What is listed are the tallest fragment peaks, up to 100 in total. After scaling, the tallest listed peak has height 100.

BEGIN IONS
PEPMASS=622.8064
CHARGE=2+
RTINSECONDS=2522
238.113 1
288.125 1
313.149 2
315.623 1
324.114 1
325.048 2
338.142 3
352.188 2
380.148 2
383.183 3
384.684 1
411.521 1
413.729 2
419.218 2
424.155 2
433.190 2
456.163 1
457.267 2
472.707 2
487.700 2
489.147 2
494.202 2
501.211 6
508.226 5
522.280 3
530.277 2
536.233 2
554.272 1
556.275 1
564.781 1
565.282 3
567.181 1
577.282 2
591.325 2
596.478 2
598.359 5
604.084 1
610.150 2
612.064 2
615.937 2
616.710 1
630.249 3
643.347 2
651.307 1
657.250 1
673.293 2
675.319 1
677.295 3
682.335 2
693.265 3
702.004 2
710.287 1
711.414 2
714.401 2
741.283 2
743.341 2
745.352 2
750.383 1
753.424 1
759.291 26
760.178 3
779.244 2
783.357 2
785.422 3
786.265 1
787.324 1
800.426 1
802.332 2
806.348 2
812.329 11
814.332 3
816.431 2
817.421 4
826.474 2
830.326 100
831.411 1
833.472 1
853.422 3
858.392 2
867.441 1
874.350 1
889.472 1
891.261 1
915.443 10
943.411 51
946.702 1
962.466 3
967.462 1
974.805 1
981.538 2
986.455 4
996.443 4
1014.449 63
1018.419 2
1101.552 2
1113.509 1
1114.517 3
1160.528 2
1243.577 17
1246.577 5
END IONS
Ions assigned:
ion	m/z
b5++	315.62
b3+	338.14
b6++	380.15
b4+	501.21
b5+	630.25
b6-H2O+	741.28
b6+	759.29
a7+	802.33
b7+	830.33
y8-H2O+	889.47
b8+	943.41
a9+	986.46
b9-H2O+	996.44
b9+	1014.45
b10+	1113.51
Possible identities:
1) HEAYEEALAVL - secure
Modifications: none
Chemical formula: C56H85N13O19
Calculated mass: 1243.6085 Da
Protein: Vacuolar protein sorting-associated protein 18 homolog (VPS18, Q9P253)
Position in protein: 576-586
Organism: Homo sapiens
Precursor neutral mass: 1243.598 Da

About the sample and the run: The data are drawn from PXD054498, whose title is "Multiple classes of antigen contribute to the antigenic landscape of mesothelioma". The sample was taken from Homo sapiens. The samples were not digested with a protease. The instrument in this experiment was Bruker Daltonics timsTOF series.